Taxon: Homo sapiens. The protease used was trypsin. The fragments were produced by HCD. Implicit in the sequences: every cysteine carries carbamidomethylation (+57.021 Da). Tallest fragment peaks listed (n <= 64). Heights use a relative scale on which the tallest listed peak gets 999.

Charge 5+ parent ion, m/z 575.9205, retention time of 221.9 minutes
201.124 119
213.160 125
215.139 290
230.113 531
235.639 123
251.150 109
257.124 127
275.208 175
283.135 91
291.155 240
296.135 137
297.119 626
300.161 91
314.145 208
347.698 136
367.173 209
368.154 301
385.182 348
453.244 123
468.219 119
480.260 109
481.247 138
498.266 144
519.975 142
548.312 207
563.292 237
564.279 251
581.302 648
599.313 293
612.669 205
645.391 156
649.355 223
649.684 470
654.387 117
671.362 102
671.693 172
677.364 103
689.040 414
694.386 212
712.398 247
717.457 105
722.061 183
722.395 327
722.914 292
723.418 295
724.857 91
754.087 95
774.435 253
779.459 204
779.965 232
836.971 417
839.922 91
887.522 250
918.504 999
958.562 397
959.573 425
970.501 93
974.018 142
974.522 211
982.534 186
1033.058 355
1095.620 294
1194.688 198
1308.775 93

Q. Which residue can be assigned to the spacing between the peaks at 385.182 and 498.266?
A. Delta = 113.084; match: leucine or isoleucine (L/I) (residue mass 113.084).

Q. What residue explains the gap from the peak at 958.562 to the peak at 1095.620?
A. Gap: 137.058 | Match: histidine (H) | Residue mass: 137.059

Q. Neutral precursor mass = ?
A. 2874.566 Da, found by subtracting 1.00728 from the m/z and multiplying the difference by 5.

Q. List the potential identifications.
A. {"QGQAITLVTQYDIHLVHAIEEQIKK": "99%"}

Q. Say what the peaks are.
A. internal VT (201.124) | internal LV (213.160) | internal IT (215.139) | internal TQ (230.113) | internal IH (251.150) | internal GQA (257.124) | y2 (275.208) | b3-H2O (296.135) | b3-NH3 (297.119) | b3 (314.145) | b4-H2O (367.173) | b4-NH3 (368.154) | b4 (385.182) | b5-H2O (480.260) | b5-NH3 (481.247) | b5 (498.266) | y13 3+ (519.975) | y9 2+ (548.312) | b6-H2O (581.302) | b6 (599.313) | y15 3+ (612.669) | y5 (645.391) | y11 2+ (654.387) | y17 3+ (689.040) | b7-H2O (694.386) | b7 (712.398) | y18 3+ (722.061) | y18 3+ iso1 (722.395) | y12 2+ (722.914) | y12 2+ iso1 (723.418) | y6 (774.435) | y13 2+ (779.459) | y13 2+ iso1 (779.965) | y14 2+ (836.971) | y7 (887.522) | y15 2+ (918.504) | y8 (958.562) | y8 iso1 (959.573) | y16-NH3 2+ (974.018) | y16-NH3 2+ iso1 (974.522) | y16 2+ (982.534) | y17 2+ (1033.058) | y9 (1095.620) | y10 (1194.688)

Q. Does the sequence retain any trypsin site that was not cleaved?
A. Count: 1. Location: after K24.

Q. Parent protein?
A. Probable ATP-dependent RNA helicase DDX49 (DDX49, Q9Y6V7), residues 345 to 369.

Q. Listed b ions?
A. b3, b4, b5, b6 and b7.